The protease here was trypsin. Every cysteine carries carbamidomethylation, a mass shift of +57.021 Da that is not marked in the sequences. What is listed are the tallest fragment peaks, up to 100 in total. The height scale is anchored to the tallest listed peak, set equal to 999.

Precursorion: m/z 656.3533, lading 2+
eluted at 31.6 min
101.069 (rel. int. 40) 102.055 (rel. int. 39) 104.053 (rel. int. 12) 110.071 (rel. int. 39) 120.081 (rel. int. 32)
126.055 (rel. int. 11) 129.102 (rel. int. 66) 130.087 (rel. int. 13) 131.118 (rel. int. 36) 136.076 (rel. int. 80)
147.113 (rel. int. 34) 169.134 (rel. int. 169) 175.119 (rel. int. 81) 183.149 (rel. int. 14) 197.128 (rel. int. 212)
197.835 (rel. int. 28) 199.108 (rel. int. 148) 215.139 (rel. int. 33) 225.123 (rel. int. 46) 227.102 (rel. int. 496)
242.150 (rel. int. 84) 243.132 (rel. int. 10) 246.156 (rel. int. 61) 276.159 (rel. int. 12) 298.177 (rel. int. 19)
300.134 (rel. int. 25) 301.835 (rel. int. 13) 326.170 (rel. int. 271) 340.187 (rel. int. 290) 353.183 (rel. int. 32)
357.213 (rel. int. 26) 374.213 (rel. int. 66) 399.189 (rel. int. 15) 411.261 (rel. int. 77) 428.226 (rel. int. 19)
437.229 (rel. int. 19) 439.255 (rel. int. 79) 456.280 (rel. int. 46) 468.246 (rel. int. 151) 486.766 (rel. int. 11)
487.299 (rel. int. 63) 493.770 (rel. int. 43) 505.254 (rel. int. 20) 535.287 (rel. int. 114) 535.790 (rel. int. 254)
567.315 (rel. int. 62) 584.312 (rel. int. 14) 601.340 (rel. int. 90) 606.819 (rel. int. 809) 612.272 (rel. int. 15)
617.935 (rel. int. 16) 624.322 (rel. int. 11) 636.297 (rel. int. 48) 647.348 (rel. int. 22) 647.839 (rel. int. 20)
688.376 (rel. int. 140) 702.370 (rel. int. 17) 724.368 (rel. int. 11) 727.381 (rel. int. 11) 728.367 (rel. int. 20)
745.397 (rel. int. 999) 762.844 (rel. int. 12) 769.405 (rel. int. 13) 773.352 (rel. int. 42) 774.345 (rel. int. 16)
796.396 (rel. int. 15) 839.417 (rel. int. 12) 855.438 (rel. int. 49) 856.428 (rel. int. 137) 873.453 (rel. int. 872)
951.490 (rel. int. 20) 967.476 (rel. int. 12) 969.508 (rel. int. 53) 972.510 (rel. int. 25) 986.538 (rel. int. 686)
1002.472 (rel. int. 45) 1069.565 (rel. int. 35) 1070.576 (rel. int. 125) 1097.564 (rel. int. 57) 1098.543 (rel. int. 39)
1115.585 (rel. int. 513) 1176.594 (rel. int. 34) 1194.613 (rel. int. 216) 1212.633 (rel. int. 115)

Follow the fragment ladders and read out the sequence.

The 2+ precursor at m/z 656.3533 corresponds to a neutral mass of 1310.692 Da.

y ladder from the C-terminus, baseline water + proton = 19.018:
y1 175.119: +156.101 = R
y2 246.156: +71.037 = A
y3 374.213: +128.057 = Q
y4 487.299: +113.086 = L/I
y5 601.340: +114.041 = N
y6 688.376: +87.036 = S
y7 745.397: +57.021 = G
y8 873.453: +128.056 = Q
y9 986.538: +113.085 = L/I
y10 1115.585: +129.047 = E
y11 1212.633: +97.048 = P
MH+ - last y ion: 99.07 = V

Take a proton (1.007) as the start and read the b series from the N-terminus:
b2 197.128: +196.121 = possibly P + V
b3 326.170: +129.042 = E
b4 439.255: +113.085 = L/I
b5 567.315: +128.060 = Q

Result: VPELQGSNLQAR, 1310.694 Da (calculated). These steps cannot tell L from I.

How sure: 0.99
Peaks accounted for: 102.055 -> immonium E, 169.134 -> a2, 175.119 -> y1, 197.128 -> b2, 199.108 -> internal-PE-CO, 215.139 -> internal-EL-CO, 225.123 -> internal-EL-H2O, 227.102 -> internal-PE, 242.150 -> internal-LQ, 243.132 -> internal-EL, 246.156 -> y2, 298.177 -> a3, 326.170 -> b3, 340.187 -> internal-PEL, 374.213 -> y3, 411.261 -> a4, 428.226 -> y8-H2O^2, 437.229 -> y8^2, 439.255 -> b4, 468.246 -> internal-PELQ, 487.299 -> y4, 493.770 -> y9^2, 567.315 -> b5, 584.312 -> y5-NH3, 601.340 -> y5, 606.819 -> y11^2, 647.348 -> precursor-H2O^2, 647.839 -> precursor-NH3^2, 688.376 -> y6, 727.381 -> y7-H2O, 728.367 -> y7-NH3, 745.397 -> y7, 855.438 -> y8-H2O, 856.428 -> y8-NH3, 873.453 -> y8, 969.508 -> y9-NH3, 986.538 -> y9, 1097.564 -> y10-H2O, 1098.543 -> y10-NH3, 1115.585 -> y10, 1194.613 -> y11-H2O, 1212.633 -> y11